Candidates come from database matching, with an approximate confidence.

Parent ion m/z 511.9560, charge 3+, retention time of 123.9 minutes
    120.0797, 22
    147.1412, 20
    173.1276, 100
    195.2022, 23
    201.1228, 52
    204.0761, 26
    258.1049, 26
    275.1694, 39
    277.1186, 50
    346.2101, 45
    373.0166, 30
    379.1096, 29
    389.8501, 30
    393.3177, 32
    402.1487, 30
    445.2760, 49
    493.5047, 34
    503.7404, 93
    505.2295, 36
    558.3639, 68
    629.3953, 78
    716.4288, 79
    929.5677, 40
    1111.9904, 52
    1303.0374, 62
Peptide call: TVFELDLSALVAGAK
Confidence in the match: 0.50
Could also be: TVFEIDLSALVAGAK [0.50]
The I/L forms fit the peaks equally well.
Measured neutral mass: 1532.846 Da
Marked peaks for the leading candidate: 275.1694 y3 | 346.2101 y4 | 445.2760 y5 | 558.3639 y6 | 629.3953 y7 | 716.4288 y8 | 201.1228 b2 | 173.1276 a2 | 277.1186 int FE | 505.2295 int FELD | 120.0797 imm(F)

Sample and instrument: The sample material stems from Staphylococcus aureus. Digestion: trypsin. The instrument was Orbitrap Fusion Lumos.